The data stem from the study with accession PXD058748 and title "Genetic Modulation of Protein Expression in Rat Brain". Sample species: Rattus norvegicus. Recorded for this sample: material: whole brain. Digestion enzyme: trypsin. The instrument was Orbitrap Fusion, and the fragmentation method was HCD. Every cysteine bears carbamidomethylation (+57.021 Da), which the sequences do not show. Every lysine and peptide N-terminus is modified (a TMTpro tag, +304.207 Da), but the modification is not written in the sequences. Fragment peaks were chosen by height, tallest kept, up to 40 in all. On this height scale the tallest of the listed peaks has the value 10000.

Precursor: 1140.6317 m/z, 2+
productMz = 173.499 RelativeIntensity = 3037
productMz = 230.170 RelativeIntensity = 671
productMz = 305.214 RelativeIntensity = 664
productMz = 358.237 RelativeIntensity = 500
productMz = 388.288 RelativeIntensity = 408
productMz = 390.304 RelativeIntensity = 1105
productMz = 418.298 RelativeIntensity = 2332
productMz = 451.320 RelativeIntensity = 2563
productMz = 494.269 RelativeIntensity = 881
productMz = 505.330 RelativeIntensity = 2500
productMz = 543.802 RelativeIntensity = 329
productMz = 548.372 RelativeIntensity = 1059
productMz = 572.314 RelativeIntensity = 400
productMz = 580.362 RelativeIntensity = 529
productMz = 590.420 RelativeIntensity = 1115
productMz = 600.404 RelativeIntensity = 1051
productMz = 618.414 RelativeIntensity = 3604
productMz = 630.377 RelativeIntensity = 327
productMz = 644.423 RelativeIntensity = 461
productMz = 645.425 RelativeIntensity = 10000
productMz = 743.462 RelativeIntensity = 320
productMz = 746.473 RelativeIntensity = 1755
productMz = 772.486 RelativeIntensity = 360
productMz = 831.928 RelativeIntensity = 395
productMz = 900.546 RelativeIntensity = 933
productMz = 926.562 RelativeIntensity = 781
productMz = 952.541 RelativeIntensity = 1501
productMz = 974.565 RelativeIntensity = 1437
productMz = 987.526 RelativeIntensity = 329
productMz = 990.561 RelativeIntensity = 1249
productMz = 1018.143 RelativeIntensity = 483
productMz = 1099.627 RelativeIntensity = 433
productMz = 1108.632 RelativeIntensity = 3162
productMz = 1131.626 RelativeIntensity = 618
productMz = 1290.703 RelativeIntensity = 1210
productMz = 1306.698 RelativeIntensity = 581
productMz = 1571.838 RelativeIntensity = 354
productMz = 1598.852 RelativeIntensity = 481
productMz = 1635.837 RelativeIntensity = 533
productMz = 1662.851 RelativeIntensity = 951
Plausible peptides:
  ISLPGQM(ox)TGTPMTPPK (prob. 0.80)
  ISLPGQMTGTPM(ox)TPPK (prob. 0.20)
The site of the modification is ambiguous.
Organism: Rattus norvegicus
Observed mass: 2279.249 Da
Annotated peaks (top candidate): 305.214 cleaved tag | 390.304 a(1) | 418.298 b(1) | 451.320 y(1) | 505.330 b(2) | 548.372 y(2) | 590.420 a(3) | 600.404 b(3)-18 | 618.414 b(3) | 645.425 y(3) | 746.473 y(4) | 772.486 b(5) | 831.928 y(13)^2+ | 900.546 b(6) | 974.565 y(6) | 1108.632 prec-64^2+ | 1131.626 prec-18^2+ | 1306.698 b(10) | 1571.838 b(13)-64 | 1598.852 y(13)-64 | 1635.837 b(13) | 1662.851 y(13)